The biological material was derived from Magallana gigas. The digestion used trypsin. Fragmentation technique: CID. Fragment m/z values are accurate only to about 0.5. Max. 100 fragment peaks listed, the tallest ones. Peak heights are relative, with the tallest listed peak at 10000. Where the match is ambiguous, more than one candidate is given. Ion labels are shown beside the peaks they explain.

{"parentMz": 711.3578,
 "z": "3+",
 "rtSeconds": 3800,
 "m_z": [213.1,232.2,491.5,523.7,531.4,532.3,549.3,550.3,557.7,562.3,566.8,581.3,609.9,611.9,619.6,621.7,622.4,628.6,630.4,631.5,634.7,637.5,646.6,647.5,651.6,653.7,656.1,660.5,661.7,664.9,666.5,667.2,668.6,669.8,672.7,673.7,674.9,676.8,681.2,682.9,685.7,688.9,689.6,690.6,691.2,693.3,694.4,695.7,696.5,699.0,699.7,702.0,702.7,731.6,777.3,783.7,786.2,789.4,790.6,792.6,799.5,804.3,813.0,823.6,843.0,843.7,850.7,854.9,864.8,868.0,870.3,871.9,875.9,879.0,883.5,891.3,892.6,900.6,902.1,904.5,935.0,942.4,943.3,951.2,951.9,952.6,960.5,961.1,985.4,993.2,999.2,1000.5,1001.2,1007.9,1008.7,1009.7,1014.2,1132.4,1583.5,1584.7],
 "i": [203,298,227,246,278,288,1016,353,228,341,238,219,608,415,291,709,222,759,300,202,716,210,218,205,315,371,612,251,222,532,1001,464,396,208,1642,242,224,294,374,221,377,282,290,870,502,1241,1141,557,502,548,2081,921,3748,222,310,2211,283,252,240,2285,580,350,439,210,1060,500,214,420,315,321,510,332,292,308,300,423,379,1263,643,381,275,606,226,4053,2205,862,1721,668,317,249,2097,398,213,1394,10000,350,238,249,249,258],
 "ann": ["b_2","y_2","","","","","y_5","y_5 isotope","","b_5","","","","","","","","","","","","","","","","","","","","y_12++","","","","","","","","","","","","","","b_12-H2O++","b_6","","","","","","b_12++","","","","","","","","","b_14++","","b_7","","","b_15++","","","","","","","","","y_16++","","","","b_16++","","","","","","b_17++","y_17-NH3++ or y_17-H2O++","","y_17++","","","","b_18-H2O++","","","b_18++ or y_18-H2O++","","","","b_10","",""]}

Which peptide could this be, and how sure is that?
1) VLYDAEISQIHQSVTDTNV (99%)

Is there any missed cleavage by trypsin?
No, none.

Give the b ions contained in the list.
b2, b5, b6, b7, b10, b12, b14, b15, b16 and b17.

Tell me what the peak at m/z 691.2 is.
m/z 691.2: b_6, the first 6 residues (VLYDAE), charge 1+.

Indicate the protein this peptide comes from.
Keratin, type II cytoskeletal 2 epidermal (KRT2, P35908, Homo sapiens), residues 315 to 333.